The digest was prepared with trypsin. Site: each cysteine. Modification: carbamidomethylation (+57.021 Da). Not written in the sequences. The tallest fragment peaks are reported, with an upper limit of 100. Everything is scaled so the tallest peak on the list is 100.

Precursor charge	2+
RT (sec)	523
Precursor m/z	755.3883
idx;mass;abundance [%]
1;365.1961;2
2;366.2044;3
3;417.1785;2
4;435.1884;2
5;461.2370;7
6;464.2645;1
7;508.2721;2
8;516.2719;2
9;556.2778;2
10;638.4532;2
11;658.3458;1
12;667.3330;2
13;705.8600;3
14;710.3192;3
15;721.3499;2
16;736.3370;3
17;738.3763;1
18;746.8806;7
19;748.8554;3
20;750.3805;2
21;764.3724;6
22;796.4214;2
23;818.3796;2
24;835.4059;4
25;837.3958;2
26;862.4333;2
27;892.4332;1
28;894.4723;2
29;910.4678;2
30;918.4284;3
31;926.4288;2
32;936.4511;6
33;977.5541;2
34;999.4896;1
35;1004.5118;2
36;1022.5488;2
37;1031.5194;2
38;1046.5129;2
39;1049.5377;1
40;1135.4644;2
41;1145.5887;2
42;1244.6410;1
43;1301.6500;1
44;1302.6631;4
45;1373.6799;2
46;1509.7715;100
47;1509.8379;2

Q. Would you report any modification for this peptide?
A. No reportable modification.

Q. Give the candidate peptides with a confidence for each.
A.
#1 HAGVVDGQATIAQDK 0.99

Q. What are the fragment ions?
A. {"parent": 1509.7715, "y4": 461.2370, "parent-NH3^2": 746.8806, "b8": 764.3724, "b10": 936.4511, "b9": 835.4059, "b10-H2O": 918.4284, "y10": 1046.5129, "b11-H2O^2": 516.2719, "b11-H2O": 1031.5194, "b4": 365.1961, "b9-NH3": 818.3796, "y11": 1145.5887, "b5": 464.2645, "y13": 1301.6500, "y6-NH3": 658.3458, "y12": 1244.6410, "b11": 1049.5377}